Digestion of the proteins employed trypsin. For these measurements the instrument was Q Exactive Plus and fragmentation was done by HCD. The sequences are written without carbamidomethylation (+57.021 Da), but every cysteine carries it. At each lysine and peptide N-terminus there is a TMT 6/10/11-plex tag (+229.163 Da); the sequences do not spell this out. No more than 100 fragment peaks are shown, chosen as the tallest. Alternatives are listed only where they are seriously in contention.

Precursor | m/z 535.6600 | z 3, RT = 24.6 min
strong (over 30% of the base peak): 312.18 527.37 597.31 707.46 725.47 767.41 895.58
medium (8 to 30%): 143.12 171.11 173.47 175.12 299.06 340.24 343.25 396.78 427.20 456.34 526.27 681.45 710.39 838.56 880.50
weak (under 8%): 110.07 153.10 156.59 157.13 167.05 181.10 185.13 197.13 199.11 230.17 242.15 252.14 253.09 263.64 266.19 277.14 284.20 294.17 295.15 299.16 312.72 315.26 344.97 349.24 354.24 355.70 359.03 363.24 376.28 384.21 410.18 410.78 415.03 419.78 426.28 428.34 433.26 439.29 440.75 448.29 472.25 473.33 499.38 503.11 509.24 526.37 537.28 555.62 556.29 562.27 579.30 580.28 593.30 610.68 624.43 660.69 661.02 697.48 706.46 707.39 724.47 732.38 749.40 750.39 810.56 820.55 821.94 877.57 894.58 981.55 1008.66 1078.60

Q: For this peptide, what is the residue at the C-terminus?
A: It is arginine (R).

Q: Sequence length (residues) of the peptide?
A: Peptide length = 13 residues.

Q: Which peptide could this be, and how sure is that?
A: {"LLAPTIGIAVDHR": "near certain"}

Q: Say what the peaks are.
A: 110.07 is imm. H; 143.12 is int IG-28; 156.59 is y2^2; 157.13 is int LA-28; 171.11 is int IG; 175.12 is y1; 181.10 is int PT-18; 185.13 is int LA; 199.11 is int PT; 230.17 is whole tag; 242.15 is int GIA; 253.09 is int DH; 263.64 is y4^2; 284.20 is int IGI; 294.17 is y2-18; 295.15 is y2-17; 299.16 is y5^2; 312.18 is y2; 315.26 is a1; 343.25 is b1; 355.70 is y6^2; 384.21 is y7^2; 410.18 is y3-17; 427.20 is y3; 428.34 is a2; 440.75 is y8^2; 456.34 is b2; 499.38 is a3; 509.24 is y4-17; 526.27 is y4; 527.37 is b3; 579.30 is y5-18; 580.28 is y5-17; 597.31 is y5; 624.43 is b4; 697.48 is a5; 707.46 is b5-18; 710.39 is y6; 725.47 is b5; 749.40 is y7-18; 750.39 is y7-17; 767.41 is y7; 810.56 is a6; 820.55 is b6-18; 838.56 is b6; 877.57 is b7-18; 880.50 is y8; 895.58 is b7; 981.55 is y9; 1008.66 is b8; 1078.60 is y10

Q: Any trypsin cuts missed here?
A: No site was missed.

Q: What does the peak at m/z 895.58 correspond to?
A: That's b7 at m/z 895.58, in other words the first 7 residues (LLAPTIG), charge 1+.

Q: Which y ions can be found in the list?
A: y1, y2, y3, y4, y5, y6, y7, y8, y9 and y10.